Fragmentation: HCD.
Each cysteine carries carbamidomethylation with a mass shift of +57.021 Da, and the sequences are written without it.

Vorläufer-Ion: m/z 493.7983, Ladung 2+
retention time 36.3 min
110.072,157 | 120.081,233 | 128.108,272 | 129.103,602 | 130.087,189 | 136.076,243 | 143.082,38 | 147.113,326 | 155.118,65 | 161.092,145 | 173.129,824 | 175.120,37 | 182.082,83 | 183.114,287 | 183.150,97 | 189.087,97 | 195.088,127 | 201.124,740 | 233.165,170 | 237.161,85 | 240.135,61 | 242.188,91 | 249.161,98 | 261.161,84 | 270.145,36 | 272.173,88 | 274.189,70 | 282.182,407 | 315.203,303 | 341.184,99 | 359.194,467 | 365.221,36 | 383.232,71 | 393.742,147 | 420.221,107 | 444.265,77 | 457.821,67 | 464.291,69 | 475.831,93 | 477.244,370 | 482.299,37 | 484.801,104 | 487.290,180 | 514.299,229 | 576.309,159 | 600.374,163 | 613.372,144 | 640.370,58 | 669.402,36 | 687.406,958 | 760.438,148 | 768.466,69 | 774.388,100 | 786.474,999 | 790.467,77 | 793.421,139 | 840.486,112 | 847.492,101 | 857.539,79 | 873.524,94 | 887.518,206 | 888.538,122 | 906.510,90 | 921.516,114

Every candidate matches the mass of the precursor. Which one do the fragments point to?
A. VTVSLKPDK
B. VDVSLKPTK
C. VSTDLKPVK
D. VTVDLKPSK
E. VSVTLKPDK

A, i.e. VTVSLKPDK.

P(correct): 99%
Fragment assignments: y(1)-H2O (129.103) | y(1)-NH3 (130.087) | y(1) (147.113) | a(2) (173.129) | b(2)-H2O (183.114) | b(2) (201.124) | int(LK) (242.188) | b(3)-H2O (282.182) | y(3)-H2O (341.184) | y(3) (359.194) | y(7)^2+ (393.742) | y(8)^2+ (444.265) | b(5)-H2O (482.299) | y(4) (487.290) | y(5) (600.374) | y(6)-H2O (669.402) | y(6) (687.406) | y(7)-H2O (768.466) | y(7) (786.474) | b(8) (840.486) | y(8) (887.518)